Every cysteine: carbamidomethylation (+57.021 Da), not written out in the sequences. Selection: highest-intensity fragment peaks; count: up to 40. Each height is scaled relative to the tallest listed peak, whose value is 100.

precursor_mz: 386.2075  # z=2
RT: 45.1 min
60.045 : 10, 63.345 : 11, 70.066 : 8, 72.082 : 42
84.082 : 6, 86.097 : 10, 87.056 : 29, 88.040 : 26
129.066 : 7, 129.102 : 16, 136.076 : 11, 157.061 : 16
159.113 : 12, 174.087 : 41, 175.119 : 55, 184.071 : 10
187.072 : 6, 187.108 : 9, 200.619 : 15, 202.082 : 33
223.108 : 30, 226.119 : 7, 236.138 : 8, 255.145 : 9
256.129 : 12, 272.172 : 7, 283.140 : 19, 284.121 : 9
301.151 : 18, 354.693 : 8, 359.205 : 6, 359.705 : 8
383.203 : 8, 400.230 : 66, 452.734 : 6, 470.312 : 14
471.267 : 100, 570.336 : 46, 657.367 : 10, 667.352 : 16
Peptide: NSVAPQR 99%
Mods: none; Molecular formula: C31H54N12O11; Bond coverage: 5 of 6; Cleavage: one end was not made by the enzyme; Residues the ladder does not order: P5-Q6
Fragment annotation: immonium S (60.05), immonium P (70.07), immonium V (72.08), a1 (87.06), internal-SV-28 (159.11), a2 (174.09), y1 (175.12), b2-18 (184.07), internal-SV (187.11), b2 (202.08), internal-PQ (226.12), y4(2+) (236.14), b3-18 (283.14), b3-17 (284.12), b3 (301.15), y3-17 (383.20), y3 (400.23), y4 (471.27), y5 (570.34), y6 (657.37)

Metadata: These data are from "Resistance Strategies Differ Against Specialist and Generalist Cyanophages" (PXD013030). Sample conditions: organism: Synechococcus; treatment: cyanophage infection. For digestion, trypsin was used. Acquisition: HCD on Q Exactive.